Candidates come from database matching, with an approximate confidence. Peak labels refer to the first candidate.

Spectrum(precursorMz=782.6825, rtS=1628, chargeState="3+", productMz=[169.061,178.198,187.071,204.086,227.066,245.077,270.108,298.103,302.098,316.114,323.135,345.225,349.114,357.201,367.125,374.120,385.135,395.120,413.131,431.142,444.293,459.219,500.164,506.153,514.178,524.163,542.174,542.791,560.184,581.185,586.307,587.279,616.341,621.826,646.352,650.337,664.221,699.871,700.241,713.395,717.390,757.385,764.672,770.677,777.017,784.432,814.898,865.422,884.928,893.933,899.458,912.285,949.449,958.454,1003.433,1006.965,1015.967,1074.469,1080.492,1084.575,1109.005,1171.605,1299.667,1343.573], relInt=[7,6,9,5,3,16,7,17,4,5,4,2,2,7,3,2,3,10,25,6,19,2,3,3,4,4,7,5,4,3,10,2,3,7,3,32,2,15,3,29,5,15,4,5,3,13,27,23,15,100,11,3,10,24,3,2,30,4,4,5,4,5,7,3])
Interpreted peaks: y(3) +GLR (345.225), y(4) +V (444.293), y(6) +GD (616.341), y(7) +P (713.395), y(7)++ (357.201), y(8) +A (784.432), y(9) +D (899.458), y(11) +GK (1084.575), y(11)++ (542.791), y(12) +S (1171.605), y(12)++ (586.307), y(13)++ +A (621.826), y(14) +G (1299.667), y(14)++ (650.337), y(15)++ +V (699.871), y(16)++ +D (757.385), y(17)++ +D (814.898), y(18)++ +T (865.422), y(19)++ +G (893.933), y(20)++ +E (958.454), y(21)++ +D (1015.967), y(22)++ +E (1080.492), y(23)++ +G (1109.005), b(2) +EG (187.071), b(3) +E (316.114), b(4) +D (431.142), b(5) +E (560.184), y(19)-H2O++ (884.928), y(20)-H2O++ (949.449), y(21)-H2O++ (1006.965), b(2)-H2O (169.061), b(3)-H2O (298.103), b(4)-H2O (413.131), b(5)-H2O (542.174), b(7)-H2O (700.241), ED-H2O internal (227.066), ED internal (245.077), PGD internal (270.108), GED internal (302.098), EDE internal (374.120)
Peptide: EGEDEGTDDVGASGKDAPGDVGLR, near certain
Theoretical neutral mass: 2345.0255 Da
Intensity explained: 86%
Cleavages seen: 19 of 23
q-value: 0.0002
Protein match: Uncharacterized protein (PHYPA_027219, A0A2K1I9U6)
Residues: 140-163
Measured neutral mass: 2345.026 Da
Residues whose order the peaks leave open: G14-K15, G19-D20, G22-R24

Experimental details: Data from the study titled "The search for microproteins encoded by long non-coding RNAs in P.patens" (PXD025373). This one is from Physcomitrium patens. Experimental condition: material: gametophore; extract: endogenous peptides. The peptides under study were measured in the absence of a protease digestion step. Instrument: Q Exactive HF, HCD.